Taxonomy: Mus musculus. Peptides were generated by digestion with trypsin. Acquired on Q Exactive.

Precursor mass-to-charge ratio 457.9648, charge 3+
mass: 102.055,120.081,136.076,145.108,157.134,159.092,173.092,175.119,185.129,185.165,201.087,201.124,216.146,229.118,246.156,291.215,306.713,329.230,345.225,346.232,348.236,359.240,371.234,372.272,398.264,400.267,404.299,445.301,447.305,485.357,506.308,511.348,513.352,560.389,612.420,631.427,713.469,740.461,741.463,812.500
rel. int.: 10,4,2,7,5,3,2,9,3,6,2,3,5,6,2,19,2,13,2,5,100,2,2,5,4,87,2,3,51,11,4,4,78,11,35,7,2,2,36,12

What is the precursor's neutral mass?
Applying (m/z − 1.00728) × 3 yields 1370.873 Da.

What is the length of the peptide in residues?
Peptide length = 11 residues.

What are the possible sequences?
(+144.10)-ALAIVEALVGK(+144.10)
Reliability: high, 99%

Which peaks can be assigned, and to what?
  291.215 y1
  348.236 y2
  447.305 y3
  560.389 y4
  631.427 y5
  216.146 b1
  329.230 b2
  400.267 b3
  513.352 b4
  612.420 b5
  741.463 b6
  812.500 b7
  372.272 a3
  485.357 a4
  713.469 a6
  157.134 internal LA-CO
  173.092 internal EA-CO
  185.129 internal LA
  201.087 internal EA
  201.124 internal VE-CO
  229.118 internal VE
  102.055 E immonium
  145.108 whole tag

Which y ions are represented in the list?
y1, y2, y3, y4 and y5.

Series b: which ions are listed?
b1, b2, b3, b4, b5, b6 and b7.